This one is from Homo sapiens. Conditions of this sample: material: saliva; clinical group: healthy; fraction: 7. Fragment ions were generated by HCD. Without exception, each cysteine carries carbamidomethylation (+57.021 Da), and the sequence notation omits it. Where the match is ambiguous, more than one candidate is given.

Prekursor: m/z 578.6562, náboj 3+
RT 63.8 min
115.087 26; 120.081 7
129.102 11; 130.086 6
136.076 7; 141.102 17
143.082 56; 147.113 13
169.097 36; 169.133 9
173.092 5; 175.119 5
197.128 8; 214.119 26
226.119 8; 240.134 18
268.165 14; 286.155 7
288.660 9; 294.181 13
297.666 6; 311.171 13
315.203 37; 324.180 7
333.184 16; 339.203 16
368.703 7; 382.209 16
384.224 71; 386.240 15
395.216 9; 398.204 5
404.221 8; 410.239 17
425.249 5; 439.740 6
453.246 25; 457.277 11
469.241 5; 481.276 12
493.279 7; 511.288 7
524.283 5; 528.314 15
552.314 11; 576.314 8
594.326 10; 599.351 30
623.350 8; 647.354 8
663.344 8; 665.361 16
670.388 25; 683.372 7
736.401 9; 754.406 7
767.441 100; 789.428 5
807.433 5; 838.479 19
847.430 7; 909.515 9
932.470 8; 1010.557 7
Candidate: AAAPVAAATTAAPAAAAAPAK 0.99
Chemical formula: C76H128N22O24
Theoretical neutral mass: 1732.9472 Da
Error: -0.2 ppm
Intensity explained: 75%
Bonds covered: 18 of 20
Neutral mass: 1732.947 Da
Residues whose order the peaks leave open: P19-A20
Interpreted peaks:
a2+	115.09
y1-H2O+	129.10
y1-NH3+	130.09
internal AP-CO	141.10
b2+	143.08
y1+	147.11
internal AP	169.10
internal PV-CO	169.13
internal AT	173.09
internal PV	197.13
b3+	214.12
internal AAP	240.13
internal APV	268.17
b4+	311.17
y3+	315.20
internal AAPV	339.20
internal PAAAA	382.21
y9++	384.22
y4+	386.24
b5+	410.24
internal PAAAAA	453.25
y5+	457.28
b6+	481.28
y6-NH3+	511.29
y6+	528.31
b7+	552.31
y7+	599.35
b8+	623.35
y8+	670.39
y9+	767.44
b10-H2O+	807.43
y10+	838.48
y11+	909.52
y12+	1010.56